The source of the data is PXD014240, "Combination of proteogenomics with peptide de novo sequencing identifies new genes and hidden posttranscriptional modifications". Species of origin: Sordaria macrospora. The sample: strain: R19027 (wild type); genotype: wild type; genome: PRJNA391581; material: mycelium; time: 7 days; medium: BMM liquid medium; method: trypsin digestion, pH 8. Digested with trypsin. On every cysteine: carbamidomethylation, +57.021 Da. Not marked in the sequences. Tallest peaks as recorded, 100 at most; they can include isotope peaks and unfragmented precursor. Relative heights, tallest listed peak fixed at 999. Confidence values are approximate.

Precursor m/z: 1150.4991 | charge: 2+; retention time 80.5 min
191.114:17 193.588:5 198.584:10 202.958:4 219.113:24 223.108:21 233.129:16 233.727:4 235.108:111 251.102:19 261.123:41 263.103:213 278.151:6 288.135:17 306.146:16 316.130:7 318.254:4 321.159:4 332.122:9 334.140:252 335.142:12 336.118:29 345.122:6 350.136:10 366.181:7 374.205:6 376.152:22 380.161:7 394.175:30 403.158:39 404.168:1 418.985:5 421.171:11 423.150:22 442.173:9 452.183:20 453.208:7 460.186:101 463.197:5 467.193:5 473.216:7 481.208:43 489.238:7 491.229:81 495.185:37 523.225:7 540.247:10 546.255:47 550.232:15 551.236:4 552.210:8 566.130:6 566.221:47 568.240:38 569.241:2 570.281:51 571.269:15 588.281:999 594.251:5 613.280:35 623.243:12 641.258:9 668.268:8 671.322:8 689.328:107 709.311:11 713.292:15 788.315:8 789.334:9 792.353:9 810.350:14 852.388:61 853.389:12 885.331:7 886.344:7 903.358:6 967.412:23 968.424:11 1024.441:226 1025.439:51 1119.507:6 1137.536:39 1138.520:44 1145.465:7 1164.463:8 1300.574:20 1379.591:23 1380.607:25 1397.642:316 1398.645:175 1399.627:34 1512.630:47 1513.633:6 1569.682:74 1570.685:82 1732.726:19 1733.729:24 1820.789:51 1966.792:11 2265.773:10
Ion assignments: int FA (219.113), int SY-CO (223.108), int PY-CO (233.129), a2+ (235.108), int SY (251.102), int PY (261.123), b2+ (263.103), a3+ (306.146), b3-H2O+ (316.130), b3+ (334.140), b3+ iso1 (335.142), int YGD (336.118), int PSC (345.122), int FAF (366.181), int PYI (374.205), int DPY (376.152), y3+ (394.175), int SYGD (423.150), int PPSC (442.173), b4-H2O+ (463.197), y4-H2O+ (473.216), b4+ (481.208), int DPYI (489.238), y4+ (491.229), a5+ (540.247), int PYIGD (546.255), b5-H2O+ (550.232), b5-H2O+ iso1 (551.236), b5+ (568.240), b5+ iso1 (569.241), y5+ (588.281), y6-H2O+ (671.322), y6+ (689.328), b6-H2O+ (713.292), y7+ (852.388), y7+ iso1 (853.389), b8+ (903.358), y8+ (967.412), y9+ (1024.441), y9+ iso1 (1025.439), y10-H2O+ (1119.507), b10-H2O+ (1145.465), y12-NH3+ (1380.607), y12+ (1397.642), y12+ iso1 (1398.645), y14+ (1569.682), y14+ iso1 (1570.685)
Rank 1: DFAFSYGDPYIGDYTPPSCK 0.99
Modified residues: only the fixed ones | Formula: C106H142N22O34S | Explained intensity: 78% | Protein's organism: Sordaria macrospora | Precursor neutral mass: 2298.984 Da | Order taken from the database: D1-F2, G7-D8, P9-I11, S18-K20